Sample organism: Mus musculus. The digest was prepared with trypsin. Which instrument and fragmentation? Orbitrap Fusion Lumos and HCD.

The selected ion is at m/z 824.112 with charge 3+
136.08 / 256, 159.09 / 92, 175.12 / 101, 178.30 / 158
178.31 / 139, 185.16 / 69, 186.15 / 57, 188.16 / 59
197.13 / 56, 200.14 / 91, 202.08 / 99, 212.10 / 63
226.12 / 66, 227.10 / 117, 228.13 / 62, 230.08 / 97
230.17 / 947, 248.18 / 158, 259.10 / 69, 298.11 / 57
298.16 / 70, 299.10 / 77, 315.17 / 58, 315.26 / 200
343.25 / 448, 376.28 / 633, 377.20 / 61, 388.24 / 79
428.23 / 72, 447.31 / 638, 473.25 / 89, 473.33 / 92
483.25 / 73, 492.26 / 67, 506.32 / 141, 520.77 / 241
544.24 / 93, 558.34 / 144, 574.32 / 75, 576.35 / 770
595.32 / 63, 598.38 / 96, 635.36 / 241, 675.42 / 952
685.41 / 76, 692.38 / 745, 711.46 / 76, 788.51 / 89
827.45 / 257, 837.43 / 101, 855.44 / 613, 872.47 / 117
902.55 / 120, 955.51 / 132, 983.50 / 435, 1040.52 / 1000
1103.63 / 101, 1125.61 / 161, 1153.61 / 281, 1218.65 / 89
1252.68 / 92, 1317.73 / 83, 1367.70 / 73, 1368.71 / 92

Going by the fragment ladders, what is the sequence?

Since the precursor at m/z 824.112 has charge 3+, its neutral mass is 2469.314 Da.

y series (read from the C-terminus; start 19.018, water plus a proton):
y1 376.28: +357.26 = K(+229.16)
y2 447.31: +71.03 = A
y3 576.35: +129.04 = E
y4 675.42: +99.07 = V
y5 788.51: +113.09 = L/I
y6 902.55: +114.04 = N
y? 1103.63: +201.08 = a gap, perhaps N + S
y? 1218.65: +115.02 = D
Subtracting the last y ion from MH+: 1251.67 = a gap that this step does not resolve

The b series goes from the N-terminus, and its starting value is a proton (1.007):
b1 343.25: +342.24 = L/I with the terminal +229.16
b2 506.32: +163.07 = Y
b3 635.36: +129.04 = E
b4 692.38: +57.02 = G
b5 855.44: +163.06 = Y
b6 983.50: +128.06 = Q
b7 1040.52: +57.02 = G
b8 1153.61: +113.09 = L/I
b9 1252.68: +99.07 = V
b10 1367.70: +115.02 = D

Sequence with mass gaps: (+229.16)-LYEGYQGLVD<201.08>NLVEAK(+229.16). I and L are not distinguished.

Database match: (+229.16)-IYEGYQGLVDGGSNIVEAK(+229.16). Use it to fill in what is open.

Gap 201.08 -> GGS (201.075)
The peptide's calculated mass is 2469.316 Da.

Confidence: 0.99
Fragment ions:
136.08  immonium Y
200.14  int NI-CO
202.08  int SN
228.13  int NI
230.08  int DGG
230.17  cleaved tag
259.10  int GSN
315.17  int SNI
315.26  a(1)
343.25  b(1)
376.28  y(1)
447.31  y(2)
506.32  b(2)
558.34  y(3)-H2O
576.35  y(3)
635.36  b(3)
675.42  y(4)
692.38  b(4)
788.51  y(5)
827.45  a(5)
837.43  b(5)-H2O
855.44  b(5)
902.55  y(6)
955.51  a(6)
983.50  b(6)
1040.52  b(7)
1103.63  y(9)
1125.61  a(8)
1153.61  b(8)
1218.65  y(10)
1252.68  b(9)
1367.70  b(10)
1368.71  b(10) iso1